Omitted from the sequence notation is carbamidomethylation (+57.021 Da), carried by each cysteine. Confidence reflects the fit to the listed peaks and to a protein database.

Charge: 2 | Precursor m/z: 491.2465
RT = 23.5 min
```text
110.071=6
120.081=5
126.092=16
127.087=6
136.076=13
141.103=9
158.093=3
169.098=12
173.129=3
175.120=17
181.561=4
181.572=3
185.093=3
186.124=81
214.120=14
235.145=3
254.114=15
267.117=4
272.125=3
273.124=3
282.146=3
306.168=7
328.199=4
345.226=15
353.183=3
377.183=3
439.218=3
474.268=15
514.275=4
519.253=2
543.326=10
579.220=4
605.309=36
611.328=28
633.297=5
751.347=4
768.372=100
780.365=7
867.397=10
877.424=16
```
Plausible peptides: {"NVYMEK(ac)R": "99%"}
Chemical formula: C42H68N12O13S
Theoretical neutral mass: 980.4750 Da
Precursor mass error: +3.6 ppm
Explained intensity: 64%
Backbone bonds with an ion: 5 of 6
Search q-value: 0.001
Protein: Protein SEY1 (SEY1, Q99287)
Location: 357-363
Precursor neutral mass: 980.478 Da
Residues whose order the peaks leave open: N1-V2
Peak assignments: Imm-K(ac)-NH3 126.092, Imm-Y 136.076, y1-NH3 158.093, y1 175.120, a2 186.124, b2 214.120, y2-NH3 328.199, y2 345.226, b3 377.183, y3 474.268, y4 605.309, y5-NH3 751.347, y5 768.372

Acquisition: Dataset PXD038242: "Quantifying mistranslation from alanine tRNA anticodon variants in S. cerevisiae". This one is from Saccharomyces cerevisiae. Experimental condition: material: cells; medium: medium lacking leucine and uracil. Proteolysis was carried out with trypsin. Fragmentation by HCD; spectra measured on Orbitrap Eclipse.